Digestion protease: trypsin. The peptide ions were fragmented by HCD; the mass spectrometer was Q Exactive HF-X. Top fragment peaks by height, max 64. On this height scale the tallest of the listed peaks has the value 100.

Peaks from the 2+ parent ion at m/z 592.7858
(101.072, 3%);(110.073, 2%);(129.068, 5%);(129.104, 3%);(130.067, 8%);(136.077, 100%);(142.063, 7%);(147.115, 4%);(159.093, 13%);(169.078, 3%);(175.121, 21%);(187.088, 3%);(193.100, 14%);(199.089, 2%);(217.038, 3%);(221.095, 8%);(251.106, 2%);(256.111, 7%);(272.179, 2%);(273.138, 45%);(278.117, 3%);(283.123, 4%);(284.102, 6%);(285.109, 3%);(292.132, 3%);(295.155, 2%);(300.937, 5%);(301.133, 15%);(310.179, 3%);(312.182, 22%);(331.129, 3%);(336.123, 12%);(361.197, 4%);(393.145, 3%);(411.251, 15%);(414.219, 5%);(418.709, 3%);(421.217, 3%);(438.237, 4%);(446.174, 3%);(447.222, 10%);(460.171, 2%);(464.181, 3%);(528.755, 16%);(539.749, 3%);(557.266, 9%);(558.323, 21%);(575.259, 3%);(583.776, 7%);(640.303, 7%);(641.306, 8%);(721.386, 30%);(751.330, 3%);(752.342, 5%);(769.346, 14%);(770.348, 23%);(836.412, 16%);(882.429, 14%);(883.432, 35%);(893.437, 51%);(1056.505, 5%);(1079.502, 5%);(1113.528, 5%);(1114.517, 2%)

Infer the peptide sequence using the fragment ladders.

Precursor: m/z 592.7858; charge: 2+; neutral mass: 1183.557 Da.

The y ladder begins at 19.018 (water plus a proton) and is read from the C-terminus:
y1 175.121: +156.103 = R
y2 312.182: +137.061 = H
y3 411.251: +99.069 = V
y4 558.323: +147.072 = F
y5 721.386: +163.063 = Y
y6 836.412: +115.026 = D
y7 893.437: +57.025 = G
y8 1056.505: +163.068 = Y
y9 1113.528: +57.023 = G
What remains between the final y ion and the whole peptide (MH+)? 71.04 = A

b series read N-terminus first; origin at a proton (1.007):
b ion 129.068: +128.061 = perhaps Q, or A + G (order unknown)
b ion 292.132: +163.064 = Y
b ion 464.181: +172.049 = perhaps D + G (order unknown)

The assignment is AGYGDYFVHR, and calculation gives its mass as 1183.541 Da.

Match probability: 0.99
Assigned peaks:
101.07  a2
110.07  immonium H
129.07  b2
136.08  immonium Y
175.12  y1
193.10  int(GY-CO)
221.10  int(GY)
278.12  int(GYG)
292.13  b3
295.16  y2-NH3
312.18  y2
336.12  int(YGD)
361.20  y5^2+
393.15  int(GYGD)
411.25  y3
418.71  y6^2+
446.17  b5-H2O
447.22  y7^2+
464.18  b5
528.76  y8^2+
557.27  y9^2+
558.32  y4
583.78  precursor-H2O^2+
721.39  y5
836.41  y6
893.44  y7
1056.51  y8
1113.53  y9